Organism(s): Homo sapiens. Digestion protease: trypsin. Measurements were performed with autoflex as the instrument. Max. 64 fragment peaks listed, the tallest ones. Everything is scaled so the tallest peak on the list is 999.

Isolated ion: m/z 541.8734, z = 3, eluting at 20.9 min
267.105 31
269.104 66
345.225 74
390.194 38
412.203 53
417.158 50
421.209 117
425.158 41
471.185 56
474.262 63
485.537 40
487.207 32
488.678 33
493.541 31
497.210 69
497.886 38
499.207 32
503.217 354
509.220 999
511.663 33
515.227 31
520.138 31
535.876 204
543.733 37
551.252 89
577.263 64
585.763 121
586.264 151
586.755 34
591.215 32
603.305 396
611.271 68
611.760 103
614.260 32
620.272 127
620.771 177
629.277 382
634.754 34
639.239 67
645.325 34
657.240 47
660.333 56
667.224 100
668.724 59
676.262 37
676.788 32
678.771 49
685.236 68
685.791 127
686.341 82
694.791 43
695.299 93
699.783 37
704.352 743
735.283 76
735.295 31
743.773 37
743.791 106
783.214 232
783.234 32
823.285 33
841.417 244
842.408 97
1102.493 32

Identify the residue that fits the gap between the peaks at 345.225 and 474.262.
Taking the difference yields 129.037, in agreement with glutamate (E), residue mass 129.043.

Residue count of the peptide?
Residues: 13.

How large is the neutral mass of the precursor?
First m/z − 1.00728, then × 3: 1622.598 Da.

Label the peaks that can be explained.
y3 +GLR 345.23
y4 +E 474.26
y5 +E 603.31
y6 +T 704.35
y7 +H 841.42
y7^2 421.21
y9^2 +ME 551.25
y10^2 +S[Phospho] 634.75
y12^2 +MS 743.79
b2 +HM 269.10
b6 783.21
b11^2 668.72
y6-H2O 686.34
y7-H2O^2 412.20
y10-H3PO4^2 585.76
y11-H3PO4^2 629.28
y12-H3PO4^2 694.79
y12-NH3^2 735.28
b4-H3PO4 425.16
b6-H3PO4 685.24
b10-H3PO4^2 591.22
b12-H3PO4^2 676.26
precursor-H3PO4^3 509.22
precursor-H2O^3 535.88
internal-TEEG 417.16
y10-H3PO4^2 13C 586.26

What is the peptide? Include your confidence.
HMSS[Phospho]MEHTEEGLR
Probability correct: 0.95